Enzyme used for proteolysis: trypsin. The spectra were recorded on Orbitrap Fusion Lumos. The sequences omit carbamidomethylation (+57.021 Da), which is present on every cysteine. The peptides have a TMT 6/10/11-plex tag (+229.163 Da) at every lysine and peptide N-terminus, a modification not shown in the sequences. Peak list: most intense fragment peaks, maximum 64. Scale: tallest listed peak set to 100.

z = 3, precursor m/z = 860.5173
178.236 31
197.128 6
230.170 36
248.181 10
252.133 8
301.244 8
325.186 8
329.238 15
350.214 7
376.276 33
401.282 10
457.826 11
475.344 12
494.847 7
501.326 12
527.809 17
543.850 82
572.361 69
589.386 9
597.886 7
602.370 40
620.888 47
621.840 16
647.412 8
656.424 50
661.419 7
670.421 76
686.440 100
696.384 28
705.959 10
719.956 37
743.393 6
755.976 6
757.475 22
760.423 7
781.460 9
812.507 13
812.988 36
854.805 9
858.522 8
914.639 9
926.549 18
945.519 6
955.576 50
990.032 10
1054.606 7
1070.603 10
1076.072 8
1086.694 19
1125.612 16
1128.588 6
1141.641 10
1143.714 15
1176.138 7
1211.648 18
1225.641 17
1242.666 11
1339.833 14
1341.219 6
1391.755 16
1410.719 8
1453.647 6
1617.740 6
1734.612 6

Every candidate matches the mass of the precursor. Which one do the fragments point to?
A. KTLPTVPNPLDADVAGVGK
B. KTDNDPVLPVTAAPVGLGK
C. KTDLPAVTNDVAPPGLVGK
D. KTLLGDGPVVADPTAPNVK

The answer is KTLLGDGPVVADPTAPNVK, option D. Matched b and y ions per candidate: 3 for A, 1 for B, 1 for C and 21 for D.

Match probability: 99%
Fragment annotation: int(PV) at 197.128, intact tag at 230.170, y1 at 376.276, b3++ at 401.282, b4++ at 457.826, y2 at 475.344, b6++ at 543.850, b7++ at 572.361, y3 at 589.386, b8++ at 620.888, b9-H2O++ at 661.419, b9++ at 670.421, y4 at 686.440, b10++ at 719.956, y5 at 757.475, b12++ at 812.988, y6 at 858.522, b4 at 914.639, y7 at 955.576, y8 at 1070.603, b6 at 1086.694, y9 at 1141.641, b7 at 1143.714, b9 at 1339.833